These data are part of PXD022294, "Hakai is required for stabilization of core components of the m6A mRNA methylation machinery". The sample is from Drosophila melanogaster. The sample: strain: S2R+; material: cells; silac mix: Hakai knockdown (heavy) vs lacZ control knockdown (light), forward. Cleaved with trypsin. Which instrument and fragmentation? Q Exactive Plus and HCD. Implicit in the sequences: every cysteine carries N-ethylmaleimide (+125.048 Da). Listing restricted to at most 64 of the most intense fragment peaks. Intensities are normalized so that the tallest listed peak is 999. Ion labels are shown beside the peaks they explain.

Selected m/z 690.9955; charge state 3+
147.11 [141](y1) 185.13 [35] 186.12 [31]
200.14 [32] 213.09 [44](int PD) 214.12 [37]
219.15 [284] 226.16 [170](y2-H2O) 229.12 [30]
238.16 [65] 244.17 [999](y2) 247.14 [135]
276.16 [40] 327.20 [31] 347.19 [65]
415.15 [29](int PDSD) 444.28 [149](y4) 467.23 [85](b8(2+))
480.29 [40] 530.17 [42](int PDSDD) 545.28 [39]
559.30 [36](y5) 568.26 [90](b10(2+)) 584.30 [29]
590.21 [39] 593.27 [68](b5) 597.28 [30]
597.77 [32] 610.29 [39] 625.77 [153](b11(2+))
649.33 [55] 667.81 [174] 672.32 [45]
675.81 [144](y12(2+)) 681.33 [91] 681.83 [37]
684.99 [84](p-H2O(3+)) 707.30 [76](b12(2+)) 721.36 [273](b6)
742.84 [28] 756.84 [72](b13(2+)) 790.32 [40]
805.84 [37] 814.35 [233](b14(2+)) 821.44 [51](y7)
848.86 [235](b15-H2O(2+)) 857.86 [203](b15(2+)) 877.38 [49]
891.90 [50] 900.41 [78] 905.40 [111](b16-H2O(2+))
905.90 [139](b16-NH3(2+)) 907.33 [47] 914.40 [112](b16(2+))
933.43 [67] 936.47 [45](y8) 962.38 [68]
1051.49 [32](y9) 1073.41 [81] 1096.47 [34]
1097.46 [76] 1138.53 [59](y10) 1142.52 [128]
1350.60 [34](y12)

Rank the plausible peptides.
1. FRDSSKPDSDDYVDSIPK, high, 99%

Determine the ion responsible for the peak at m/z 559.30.
You are looking at y5 at m/z 559.30, which corresponds to the last 5 residues (DSIPK), charge 1+.

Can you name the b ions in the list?
b5, b6, b8, b10, b11, b12, b13, b14, b15 and b16.